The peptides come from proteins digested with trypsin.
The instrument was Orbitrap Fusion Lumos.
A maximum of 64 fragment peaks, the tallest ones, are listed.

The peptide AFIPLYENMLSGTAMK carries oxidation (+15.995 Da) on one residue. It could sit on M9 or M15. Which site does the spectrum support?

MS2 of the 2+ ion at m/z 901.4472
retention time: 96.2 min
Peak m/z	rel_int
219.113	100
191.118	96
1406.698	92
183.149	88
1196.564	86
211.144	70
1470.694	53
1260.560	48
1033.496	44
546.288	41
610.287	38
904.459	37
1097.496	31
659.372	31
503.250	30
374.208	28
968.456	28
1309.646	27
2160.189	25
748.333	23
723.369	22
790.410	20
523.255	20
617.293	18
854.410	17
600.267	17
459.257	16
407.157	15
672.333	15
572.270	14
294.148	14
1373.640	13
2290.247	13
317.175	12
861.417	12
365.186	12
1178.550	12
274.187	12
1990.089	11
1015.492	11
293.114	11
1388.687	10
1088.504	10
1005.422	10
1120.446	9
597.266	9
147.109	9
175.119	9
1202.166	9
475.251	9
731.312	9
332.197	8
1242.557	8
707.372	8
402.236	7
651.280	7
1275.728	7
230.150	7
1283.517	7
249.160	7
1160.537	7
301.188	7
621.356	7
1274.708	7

The site is M15, and the peptide is written AFIPLYENMLSGTAM(ox)K. The ions y(5) at 523.255, y(6) at 610.287 and y(7) at 723.369 fit M15 and not M9.

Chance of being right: 99%
Assignments:
294.148 y(2)
365.186 y(3)
523.255 y(5)
610.287 y(6)
723.369 y(7)
854.410 y(8)
968.456 y(9)
1097.496 y(10)
1260.560 y(11)
1373.640 y(12)
1470.694 y(13)
219.113 b(2)
332.197 b(3)
230.150 y(2)-CH4SO
301.188 y(3)-CH4SO
402.236 y(4)-CH4SO
459.257 y(5)-CH4SO
546.288 y(6)-CH4SO
659.372 y(7)-CH4SO
790.410 y(8)-CH4SO
904.459 y(9)-CH4SO
1033.496 y(10)-CH4SO
1196.564 y(11)-CH4SO
1242.557 y(11)-H2O
1309.646 y(12)-CH4SO
1406.698 y(13)-CH4SO
191.118 a(2)
374.208 int(PLY)
407.157 int(YEN)
503.250 int(PLYE)
617.293 int(PLYEN)
748.333 int(PLYENM)